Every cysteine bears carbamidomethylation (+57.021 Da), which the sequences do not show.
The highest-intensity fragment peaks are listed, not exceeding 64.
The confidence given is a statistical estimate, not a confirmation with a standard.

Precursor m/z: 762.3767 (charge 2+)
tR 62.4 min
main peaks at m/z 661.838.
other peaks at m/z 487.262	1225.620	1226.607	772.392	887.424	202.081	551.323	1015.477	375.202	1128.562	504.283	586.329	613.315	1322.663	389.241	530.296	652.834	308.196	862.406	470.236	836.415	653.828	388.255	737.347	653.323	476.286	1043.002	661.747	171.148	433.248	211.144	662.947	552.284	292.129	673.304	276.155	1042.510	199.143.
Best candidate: SNPPLQDGEVPTNR, probability 99%
Modified residues: none
Calculated mass: 1522.7376 Da
Intensity explained: 77%
Bonds covered: 8 of 13
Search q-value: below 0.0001
Protein match: Adventurous gliding motility protein U (agmU, Q6MMZ1)
Protein positions: 246-259
Organism: Bdellovibrio bacteriovorus
Residues the ladder does not order: S1-N2, G8-E9, P11-R14
Marked peaks: 487.26 y4, 586.33 y5, 772.39 y7, 887.42 y8, 1015.48 y9, 1128.56 y10, 1225.62 y11, 613.32 y11++, 1322.66 y12, 661.84 y12++, 202.08 b2, 470.24 y4-NH3, 652.83 y12-H2O++, 653.32 y12-NH3++, 211.14 int. PL, 308.20 int. PPL, 653.83 y12-NH3++ isotope

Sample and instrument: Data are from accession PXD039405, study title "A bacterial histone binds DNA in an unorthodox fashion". Sample conditions: organism: Bdellovibrio bacteriovorus; material: cells; extract: whole cell extract; method: Q Exactive, HCD, 120 min gradient. The digest was prepared with trypsin. Fragmentation = HCD.